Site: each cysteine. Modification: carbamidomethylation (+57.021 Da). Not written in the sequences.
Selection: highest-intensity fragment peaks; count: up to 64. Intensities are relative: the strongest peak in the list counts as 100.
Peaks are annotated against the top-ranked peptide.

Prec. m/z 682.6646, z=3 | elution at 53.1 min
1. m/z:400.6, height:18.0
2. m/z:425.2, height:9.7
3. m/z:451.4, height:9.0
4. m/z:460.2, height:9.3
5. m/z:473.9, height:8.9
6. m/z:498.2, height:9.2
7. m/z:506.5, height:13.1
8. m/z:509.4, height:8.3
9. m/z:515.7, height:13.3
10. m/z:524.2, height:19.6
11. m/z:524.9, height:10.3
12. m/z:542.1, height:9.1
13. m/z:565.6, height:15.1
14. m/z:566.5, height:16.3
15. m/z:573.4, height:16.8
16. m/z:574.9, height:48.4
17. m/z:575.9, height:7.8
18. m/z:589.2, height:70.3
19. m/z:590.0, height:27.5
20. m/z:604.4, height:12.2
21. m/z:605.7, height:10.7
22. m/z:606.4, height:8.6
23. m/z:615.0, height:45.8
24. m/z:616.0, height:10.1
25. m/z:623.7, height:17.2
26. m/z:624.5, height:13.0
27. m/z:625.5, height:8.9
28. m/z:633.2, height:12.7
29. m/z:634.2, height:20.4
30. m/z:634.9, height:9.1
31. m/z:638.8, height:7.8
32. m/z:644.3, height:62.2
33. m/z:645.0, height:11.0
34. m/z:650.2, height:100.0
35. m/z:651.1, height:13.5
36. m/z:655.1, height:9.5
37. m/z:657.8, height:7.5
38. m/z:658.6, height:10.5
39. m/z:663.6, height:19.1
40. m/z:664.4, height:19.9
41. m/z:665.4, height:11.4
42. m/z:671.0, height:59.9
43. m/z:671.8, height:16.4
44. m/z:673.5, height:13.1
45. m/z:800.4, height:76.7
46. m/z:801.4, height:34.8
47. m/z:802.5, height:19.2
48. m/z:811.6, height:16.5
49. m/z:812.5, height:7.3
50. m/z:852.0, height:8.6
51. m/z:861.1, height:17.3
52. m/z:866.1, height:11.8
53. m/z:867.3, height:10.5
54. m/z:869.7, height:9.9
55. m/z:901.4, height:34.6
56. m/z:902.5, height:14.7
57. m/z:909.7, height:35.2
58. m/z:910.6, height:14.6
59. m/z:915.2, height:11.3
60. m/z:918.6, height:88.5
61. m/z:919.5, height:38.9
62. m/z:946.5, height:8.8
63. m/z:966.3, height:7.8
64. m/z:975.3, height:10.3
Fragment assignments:
m/z 604.4: y5
m/z 800.4: y7 +PV
m/z 901.4: y8 +T
m/z 811.6: y14^2+
m/z 861.1: y15^2+ +V
m/z 918.6: y16^2+ +D
m/z 975.3: y17^2+ +L
m/z 425.2: b4
m/z 946.5: b8
m/z 473.9: b8^2+
m/z 509.4: b9^2+ +A
m/z 573.4: b10^2+ +Q
m/z 915.2: b16^2+
m/z 460.2: b9-H3PO4^2+
m/z 574.9: b11-H3PO4^2+
m/z 866.1: b16-H3PO4^2+
m/z 615.0: b11-H2O^2+ or y11^2+
m/z 623.7: b12-H3PO4^2+ or b11^2+
m/z 650.2: prec-H3PO4^3+
m/z 801.4: y7 13C
m/z 902.5: y8 13C
Best hit: PLDVKS[+79.9663]PEAQTPVQEEAK - secure, 99%
Mods: phosphorylation on S6
Molecular formula: C85H141N22O34P
Theoretical neutral mass: 2044.9718 Da
Precursor mass error: +0.1 ppm
Matched intensity: 45%
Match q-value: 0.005
Neutral mass: 2044.972 Da
Order not fixed by the main ion series: K5-E8, P12-V13, Q14-E16, A17-K18

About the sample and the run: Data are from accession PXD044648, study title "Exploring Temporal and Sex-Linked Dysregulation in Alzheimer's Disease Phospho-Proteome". The biological material was derived from Mus musculus. Sample details: material: hippocampus; time: 9 months of age; extract: TiO2-enriched phosphopeptides. Protease: trypsin. Instrument: LTQ Orbitrap Elite; fragmentation: CID. Fragment m/z values are accurate only to about 0.5.